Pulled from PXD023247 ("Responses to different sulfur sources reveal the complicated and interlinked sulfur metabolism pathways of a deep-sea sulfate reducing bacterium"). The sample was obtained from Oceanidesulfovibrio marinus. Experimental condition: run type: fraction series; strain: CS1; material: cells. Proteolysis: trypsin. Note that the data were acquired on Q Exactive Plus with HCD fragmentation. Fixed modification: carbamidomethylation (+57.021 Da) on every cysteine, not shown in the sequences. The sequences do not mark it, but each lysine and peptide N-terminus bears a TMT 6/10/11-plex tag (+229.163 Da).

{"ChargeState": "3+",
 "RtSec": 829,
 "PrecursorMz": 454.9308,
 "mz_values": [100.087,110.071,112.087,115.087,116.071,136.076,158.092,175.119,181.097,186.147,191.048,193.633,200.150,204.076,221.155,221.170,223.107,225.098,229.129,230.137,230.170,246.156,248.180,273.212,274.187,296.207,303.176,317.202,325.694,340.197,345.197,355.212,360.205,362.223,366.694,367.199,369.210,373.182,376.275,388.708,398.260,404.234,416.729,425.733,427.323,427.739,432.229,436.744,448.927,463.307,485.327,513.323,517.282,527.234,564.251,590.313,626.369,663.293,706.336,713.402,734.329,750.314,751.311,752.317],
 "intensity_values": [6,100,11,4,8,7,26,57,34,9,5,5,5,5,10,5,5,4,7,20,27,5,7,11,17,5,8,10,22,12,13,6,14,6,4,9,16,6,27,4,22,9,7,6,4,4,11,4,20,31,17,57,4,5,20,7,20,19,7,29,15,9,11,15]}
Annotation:
376.275	y1 +K
463.307	y2 +S
626.369	y3 +Y
713.402	y4 +S
425.733	y5^2+ +H
317.202	b1 +S
513.323	b3 +PV
325.694	b4^2+ +H
369.210	b5^2+ +S
416.729	y5-H2O^2+
360.205	b5-H2O^2+
485.327	a3
448.927	prec-H2O^3+
225.098	internal HS
110.071	imm H
136.076	imm Y
230.170	whole tag
Possible peptides:
1. SPVHSYSK | 0.99
Calculated monoisotopic mass: 1361.7709 Da
Backbone bonds with an ion: 6 of 7
Order taken from the database: P2-V3